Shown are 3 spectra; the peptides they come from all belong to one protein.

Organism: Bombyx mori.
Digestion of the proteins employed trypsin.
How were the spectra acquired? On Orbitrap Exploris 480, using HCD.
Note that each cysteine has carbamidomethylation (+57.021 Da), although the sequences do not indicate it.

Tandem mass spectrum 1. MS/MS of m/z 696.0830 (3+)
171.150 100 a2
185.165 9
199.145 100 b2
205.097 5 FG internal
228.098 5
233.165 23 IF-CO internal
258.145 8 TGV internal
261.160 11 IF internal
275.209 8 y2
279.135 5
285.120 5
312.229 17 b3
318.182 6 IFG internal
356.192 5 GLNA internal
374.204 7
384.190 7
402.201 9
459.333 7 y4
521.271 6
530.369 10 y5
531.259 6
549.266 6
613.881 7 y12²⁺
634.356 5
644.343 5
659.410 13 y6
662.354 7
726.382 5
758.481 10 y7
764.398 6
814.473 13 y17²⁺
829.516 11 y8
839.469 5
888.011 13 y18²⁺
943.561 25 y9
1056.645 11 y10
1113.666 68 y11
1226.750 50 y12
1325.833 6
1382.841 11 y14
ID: VVIFGSTGVIGLNAVEAALKK, probability 99%

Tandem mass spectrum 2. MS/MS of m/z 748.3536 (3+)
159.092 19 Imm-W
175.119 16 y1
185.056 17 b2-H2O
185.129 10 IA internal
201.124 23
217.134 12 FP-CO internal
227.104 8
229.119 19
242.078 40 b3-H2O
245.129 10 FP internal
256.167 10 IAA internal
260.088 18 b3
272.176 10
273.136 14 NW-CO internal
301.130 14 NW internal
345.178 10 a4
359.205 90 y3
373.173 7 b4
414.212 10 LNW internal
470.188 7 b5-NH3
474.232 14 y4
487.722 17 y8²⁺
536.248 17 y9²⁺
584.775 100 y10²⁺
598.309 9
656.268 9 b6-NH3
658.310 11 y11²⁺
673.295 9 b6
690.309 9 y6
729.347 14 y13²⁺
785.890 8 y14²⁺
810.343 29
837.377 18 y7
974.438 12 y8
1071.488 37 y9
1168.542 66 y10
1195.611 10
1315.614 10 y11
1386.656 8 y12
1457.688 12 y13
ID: DSGLNWIAAFPPHFTDDPSR, probability 99%

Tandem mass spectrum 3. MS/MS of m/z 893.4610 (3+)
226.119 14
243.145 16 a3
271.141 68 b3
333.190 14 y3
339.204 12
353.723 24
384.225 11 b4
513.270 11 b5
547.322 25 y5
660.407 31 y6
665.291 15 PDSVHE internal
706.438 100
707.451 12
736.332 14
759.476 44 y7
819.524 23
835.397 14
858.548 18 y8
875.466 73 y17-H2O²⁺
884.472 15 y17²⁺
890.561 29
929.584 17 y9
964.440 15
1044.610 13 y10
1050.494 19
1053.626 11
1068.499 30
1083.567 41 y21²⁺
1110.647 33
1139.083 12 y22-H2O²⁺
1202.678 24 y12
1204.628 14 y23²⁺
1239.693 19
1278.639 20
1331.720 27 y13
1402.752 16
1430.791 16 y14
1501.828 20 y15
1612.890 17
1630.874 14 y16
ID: GNVLEPDSVHEAVEGTDAVVITLGTR, probability 99%

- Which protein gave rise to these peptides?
  NAD(P)-binding domain-containing protein (A0A8R2R8H8).

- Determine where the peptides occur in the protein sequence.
  VVIFGSTGVIGLNAVEAALKK (4-24), GNVLEPDSVHEAVEGTDAVVITLGTR (51-76), DSGLNWIAAFPPHFTDDPSR (139-158).

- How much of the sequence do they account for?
  33% (67 of 205 residues).